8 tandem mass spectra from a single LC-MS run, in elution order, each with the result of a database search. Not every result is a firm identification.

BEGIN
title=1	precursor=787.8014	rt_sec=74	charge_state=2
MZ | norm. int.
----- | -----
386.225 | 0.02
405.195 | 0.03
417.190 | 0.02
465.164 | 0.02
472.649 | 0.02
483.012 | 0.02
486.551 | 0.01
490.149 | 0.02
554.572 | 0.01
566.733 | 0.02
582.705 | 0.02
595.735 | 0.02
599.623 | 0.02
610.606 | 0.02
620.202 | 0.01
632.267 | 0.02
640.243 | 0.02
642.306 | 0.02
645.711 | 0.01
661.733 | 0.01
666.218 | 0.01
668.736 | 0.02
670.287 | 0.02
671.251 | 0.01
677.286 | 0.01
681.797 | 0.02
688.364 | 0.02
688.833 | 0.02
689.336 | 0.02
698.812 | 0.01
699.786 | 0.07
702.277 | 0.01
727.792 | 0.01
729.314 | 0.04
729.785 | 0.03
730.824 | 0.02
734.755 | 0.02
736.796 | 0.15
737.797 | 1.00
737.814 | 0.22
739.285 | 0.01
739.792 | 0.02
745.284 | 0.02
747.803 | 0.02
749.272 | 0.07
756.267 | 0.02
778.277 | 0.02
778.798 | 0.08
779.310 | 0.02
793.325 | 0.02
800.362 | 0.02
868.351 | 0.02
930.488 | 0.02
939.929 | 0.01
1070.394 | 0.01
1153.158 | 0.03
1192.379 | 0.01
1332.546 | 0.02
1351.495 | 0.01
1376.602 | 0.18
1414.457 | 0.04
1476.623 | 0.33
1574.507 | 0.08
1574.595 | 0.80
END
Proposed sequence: S[Phospho]HSSSASSAESQDSK
How sure: 15%
Not ruled out: SHSSSASS[Phospho]AESQDSK [10%]; SHSSSASSAESQDS[Phospho]K [10%]; SHSSSAS[Phospho]SAESQDSK [5%]
Positional isomers that this scan does not fully resolve.
Observed mass: 1573.588 Da
Fragment ions for the leading candidate: 417.19: y8-H2O²⁺ | 778.80: precursor-H2O²⁺ | 1574.60: precursor

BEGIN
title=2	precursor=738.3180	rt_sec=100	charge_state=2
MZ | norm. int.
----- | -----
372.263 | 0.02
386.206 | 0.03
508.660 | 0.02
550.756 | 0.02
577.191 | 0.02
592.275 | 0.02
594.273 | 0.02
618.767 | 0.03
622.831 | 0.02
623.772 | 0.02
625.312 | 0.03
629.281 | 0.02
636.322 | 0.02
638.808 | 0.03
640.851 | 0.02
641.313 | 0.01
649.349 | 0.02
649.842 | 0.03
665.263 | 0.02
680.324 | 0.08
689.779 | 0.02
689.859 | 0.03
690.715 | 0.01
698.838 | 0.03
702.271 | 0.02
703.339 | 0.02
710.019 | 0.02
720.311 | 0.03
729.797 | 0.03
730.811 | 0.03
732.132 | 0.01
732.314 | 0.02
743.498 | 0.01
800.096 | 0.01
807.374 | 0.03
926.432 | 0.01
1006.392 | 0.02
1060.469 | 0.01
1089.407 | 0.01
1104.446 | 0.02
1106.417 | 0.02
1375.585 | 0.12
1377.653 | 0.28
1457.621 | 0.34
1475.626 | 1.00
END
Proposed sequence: ETGQTRS[Phospho]PS[Phospho]PKK
How sure: 70%
Not ruled out: ETGQT[Phospho]RSPS[Phospho]PKK [10%]; ET[Phospho]GQTRSPS[Phospho]PKK [5%]
Positional isomers that this scan does not fully resolve.
Observed mass: 1474.621 Da
Fragment ions for the leading candidate: 372.26: y3 | 636.32: y5 | 665.26: b11²⁺ | 729.80: precursor-NH3²⁺ | 1006.39: b9-H3PO4 | 1060.47: y8 | 1475.63: precursor

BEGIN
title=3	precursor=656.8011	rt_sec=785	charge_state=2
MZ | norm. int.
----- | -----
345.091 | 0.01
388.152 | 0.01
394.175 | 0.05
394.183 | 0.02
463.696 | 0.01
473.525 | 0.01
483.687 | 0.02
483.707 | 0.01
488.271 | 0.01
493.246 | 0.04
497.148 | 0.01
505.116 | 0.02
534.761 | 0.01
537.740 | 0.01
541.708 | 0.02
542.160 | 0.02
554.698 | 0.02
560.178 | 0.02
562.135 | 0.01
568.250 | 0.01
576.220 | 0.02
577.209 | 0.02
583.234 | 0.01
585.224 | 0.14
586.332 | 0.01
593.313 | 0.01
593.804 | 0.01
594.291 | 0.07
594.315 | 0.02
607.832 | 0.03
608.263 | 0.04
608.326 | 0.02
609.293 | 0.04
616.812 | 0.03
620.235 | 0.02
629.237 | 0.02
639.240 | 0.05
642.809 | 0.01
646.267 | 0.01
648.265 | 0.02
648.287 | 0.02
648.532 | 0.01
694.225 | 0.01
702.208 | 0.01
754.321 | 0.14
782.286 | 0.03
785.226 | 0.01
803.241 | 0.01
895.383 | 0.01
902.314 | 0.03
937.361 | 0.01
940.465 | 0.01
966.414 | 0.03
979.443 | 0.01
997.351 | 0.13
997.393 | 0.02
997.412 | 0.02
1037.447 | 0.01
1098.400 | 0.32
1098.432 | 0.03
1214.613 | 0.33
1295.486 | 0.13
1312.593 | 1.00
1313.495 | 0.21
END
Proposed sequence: RSS[Phospho]QAGDIAAEK
How sure: 50%
Not ruled out: RS[Phospho]SQAGDIAAEK [40%]
Positional isomers that this scan does not fully resolve.
Observed mass: 1311.588 Da
Fragment ions for the leading candidate: 483.71: b9²⁺ | 534.76: b11-H3PO4²⁺ | 648.29: precursor-NH3²⁺ | 782.29: b7 | 895.38: b8 | 966.41: b9 | 1037.45: b10 | 1312.59: precursor

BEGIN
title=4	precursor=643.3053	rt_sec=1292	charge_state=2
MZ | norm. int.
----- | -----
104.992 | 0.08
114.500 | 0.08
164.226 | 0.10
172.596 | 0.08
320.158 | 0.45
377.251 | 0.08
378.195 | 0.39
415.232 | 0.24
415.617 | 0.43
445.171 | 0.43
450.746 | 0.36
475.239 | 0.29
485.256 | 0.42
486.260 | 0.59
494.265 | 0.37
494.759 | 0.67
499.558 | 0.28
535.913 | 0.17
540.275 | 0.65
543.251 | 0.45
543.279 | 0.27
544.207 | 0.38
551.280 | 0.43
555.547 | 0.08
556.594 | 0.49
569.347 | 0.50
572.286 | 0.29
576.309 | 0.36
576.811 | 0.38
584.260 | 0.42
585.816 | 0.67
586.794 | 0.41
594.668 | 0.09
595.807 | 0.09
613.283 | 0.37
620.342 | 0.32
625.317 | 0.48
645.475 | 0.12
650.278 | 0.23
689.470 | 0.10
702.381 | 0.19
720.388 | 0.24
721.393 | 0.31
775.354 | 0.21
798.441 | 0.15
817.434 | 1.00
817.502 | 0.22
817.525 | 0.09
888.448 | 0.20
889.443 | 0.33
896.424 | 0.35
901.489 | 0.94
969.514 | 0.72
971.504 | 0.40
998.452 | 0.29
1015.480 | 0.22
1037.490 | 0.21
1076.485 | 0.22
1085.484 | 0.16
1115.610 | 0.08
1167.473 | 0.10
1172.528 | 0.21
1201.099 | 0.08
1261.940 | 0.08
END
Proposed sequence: ISST[Phospho]PTTETIR
How sure: 98%
Not ruled out: none
Theoretical neutral mass: 1284.5963 Da
Precursor error: -0.2 ppm
Observed mass: 1284.596 Da
Residues the ladder does not order: T6-R11
Fragment ions: 450.75: y8-H3PO4²⁺ | 494.27: y9-H3PO4²⁺ | 543.25: y9²⁺ | 702.38: y6-H2O | 720.39: y6 | 817.43: y7 | 998.45: y8 | 1085.48: y9 | 1172.53: y10

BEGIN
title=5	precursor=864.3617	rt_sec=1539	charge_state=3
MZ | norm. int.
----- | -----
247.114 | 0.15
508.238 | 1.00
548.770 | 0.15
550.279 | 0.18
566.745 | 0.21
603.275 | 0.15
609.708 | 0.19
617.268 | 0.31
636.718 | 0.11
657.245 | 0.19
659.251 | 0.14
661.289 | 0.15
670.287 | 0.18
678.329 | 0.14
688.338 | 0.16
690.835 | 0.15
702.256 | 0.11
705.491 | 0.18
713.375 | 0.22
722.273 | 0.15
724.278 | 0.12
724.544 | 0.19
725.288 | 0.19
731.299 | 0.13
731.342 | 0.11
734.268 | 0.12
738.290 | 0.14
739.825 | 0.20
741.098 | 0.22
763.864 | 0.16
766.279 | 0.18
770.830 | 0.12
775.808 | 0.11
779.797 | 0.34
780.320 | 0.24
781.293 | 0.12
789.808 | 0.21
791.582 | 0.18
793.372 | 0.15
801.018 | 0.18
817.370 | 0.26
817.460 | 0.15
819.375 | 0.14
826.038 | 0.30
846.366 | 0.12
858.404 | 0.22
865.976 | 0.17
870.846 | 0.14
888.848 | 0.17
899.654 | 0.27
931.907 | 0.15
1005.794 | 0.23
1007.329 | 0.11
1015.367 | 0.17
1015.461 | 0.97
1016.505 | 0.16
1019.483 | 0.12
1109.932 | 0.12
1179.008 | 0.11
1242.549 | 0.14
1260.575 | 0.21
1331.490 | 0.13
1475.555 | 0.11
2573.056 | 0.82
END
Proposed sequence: SRS[Phospho]LSNS[Phospho]NPDISGTPTSPDDEVR
How sure: 25%
Not ruled out: SRSLS[Phospho]NS[Phospho]NPDISGTPTSPDDEVR [25%]; S[Phospho]RSLSNS[Phospho]NPDISGTPTSPDDEVR [10%]; SRS[Phospho]LS[Phospho]NSNPDISGTPTSPDDEVR [10%]
Positional isomers that this scan does not fully resolve.
Observed mass: 2590.063 Da
Fragment ions for the leading candidate: 508.24: y9²⁺ | 609.71: b10²⁺ | 617.27: b11-H3PO4²⁺ | 657.25: b11-H2O²⁺ | 678.33: y13-H2O²⁺ | 725.29: b6 | 738.29: b13²⁺ | 739.83: b14-H3PO4²⁺ | 779.80: b14-H2O²⁺ | 793.37: y15²⁺ | 817.37: y7 | 1015.46: y9 | 1242.55: y12-H2O | 1260.58: y12 | 1331.49: b11 | 1475.56: b13

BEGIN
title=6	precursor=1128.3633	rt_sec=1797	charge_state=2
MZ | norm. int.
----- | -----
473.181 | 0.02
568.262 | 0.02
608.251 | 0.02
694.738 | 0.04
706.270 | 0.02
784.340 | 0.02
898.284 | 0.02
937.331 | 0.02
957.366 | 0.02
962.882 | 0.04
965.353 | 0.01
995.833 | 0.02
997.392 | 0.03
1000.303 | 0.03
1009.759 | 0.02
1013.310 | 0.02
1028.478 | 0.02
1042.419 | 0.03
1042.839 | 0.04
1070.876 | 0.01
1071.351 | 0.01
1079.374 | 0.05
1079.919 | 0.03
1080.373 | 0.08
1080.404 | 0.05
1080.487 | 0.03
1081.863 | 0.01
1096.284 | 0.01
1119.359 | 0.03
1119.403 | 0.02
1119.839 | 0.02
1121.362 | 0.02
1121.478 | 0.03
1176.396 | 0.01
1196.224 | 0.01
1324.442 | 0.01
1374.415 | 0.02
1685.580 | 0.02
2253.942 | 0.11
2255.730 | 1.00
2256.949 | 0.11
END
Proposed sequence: GDNWY[Phospho]SEDEDT[Phospho]DTEEYK
How sure: 55%
Not ruled out: GDNWYS[Phospho]EDEDT[Phospho]DTEEYK [30%]
Positional isomers that this scan does not fully resolve.
Observed mass: 2254.712 Da
Fragment ions for the leading candidate: 473.18: b4 | 568.26: y4 | 784.34: y6 | 965.35: y7 | 1079.37: precursor-H3PO4²⁺ | 1080.37: y8 | 1119.36: precursor-H2O²⁺ | 1119.84: precursor-NH3²⁺ | 1324.44: y10 | 1374.42: b11-H3PO4 | 1685.58: y13-H3PO4 | 2255.73: precursor

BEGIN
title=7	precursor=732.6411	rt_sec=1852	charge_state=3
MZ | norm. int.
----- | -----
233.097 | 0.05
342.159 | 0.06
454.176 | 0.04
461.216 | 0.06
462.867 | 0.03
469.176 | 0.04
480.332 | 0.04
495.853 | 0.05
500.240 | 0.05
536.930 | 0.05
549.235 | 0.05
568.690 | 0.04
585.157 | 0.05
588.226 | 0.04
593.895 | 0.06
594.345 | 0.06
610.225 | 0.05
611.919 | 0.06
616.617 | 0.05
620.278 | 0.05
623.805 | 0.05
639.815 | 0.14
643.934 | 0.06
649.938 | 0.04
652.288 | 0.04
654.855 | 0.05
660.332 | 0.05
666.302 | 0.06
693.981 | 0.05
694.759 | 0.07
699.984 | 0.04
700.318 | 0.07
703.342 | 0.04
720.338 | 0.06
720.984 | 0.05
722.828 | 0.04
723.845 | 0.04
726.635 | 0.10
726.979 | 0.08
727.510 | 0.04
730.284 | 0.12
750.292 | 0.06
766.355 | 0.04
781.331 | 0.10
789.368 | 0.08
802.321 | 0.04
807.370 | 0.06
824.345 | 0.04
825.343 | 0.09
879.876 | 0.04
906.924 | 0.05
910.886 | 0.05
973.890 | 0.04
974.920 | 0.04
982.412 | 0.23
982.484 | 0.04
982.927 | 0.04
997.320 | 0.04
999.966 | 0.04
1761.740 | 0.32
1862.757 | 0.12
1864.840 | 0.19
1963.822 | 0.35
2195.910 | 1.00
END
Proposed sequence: TMTTNSS[Phospho]DPFLNSGTYHSR
How sure: 50%
Not ruled out: TMTTNS[Phospho]SDPFLNSGTYHSR [40%]
Positional isomers that this scan does not fully resolve.
Observed mass: 2194.901 Da
Fragment ions for the leading candidate: 233.10: b2 | 461.22: y8²⁺ | 549.24: b5 | 639.82: y11²⁺ | 699.98: precursor-H3PO4³⁺ | 700.32: precursor-H3PO4³⁺ isotope | 720.34: y6 | 726.64: precursor-H2O³⁺ | 726.98: precursor-NH3³⁺ | 789.37: y7-H2O | 807.37: y7 | 824.35: y14²⁺ | 973.89: y17-NH3²⁺ | 982.41: y17²⁺ | 997.32: b9-H2O | 1761.74: y15 | 1862.76: y16 | 1963.82: y17 | 2195.91: precursor

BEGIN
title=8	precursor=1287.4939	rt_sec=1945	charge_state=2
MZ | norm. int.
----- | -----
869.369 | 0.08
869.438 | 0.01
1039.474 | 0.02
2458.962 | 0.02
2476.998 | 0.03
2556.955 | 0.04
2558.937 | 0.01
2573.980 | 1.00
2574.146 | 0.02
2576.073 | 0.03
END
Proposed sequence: QASASY[Phospho]DSEEEEEGLPMSYDEK
How sure: 35%
Not ruled out: QASASYDS[Phospho]EEEEEGLPMSYDEK [5%]; QASAS[Phospho]YDSEEEEEGLPMSYDEK [5%]; QAS[Phospho]ASYDSEEEEEGLPMSYDEK [5%]
Positional isomers that this scan does not fully resolve.
Observed mass: 2572.973 Da
Fragment ions for the leading candidate: 869.37: y7 | 1039.47: y9 | 2573.98: precursor

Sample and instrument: Sample: Homo sapiens. Experimental condition: strain: HEK293T; material: cell lysate; extract: TiO2 phosphopeptide enrichment. Peptides were produced with trypsin as the protease.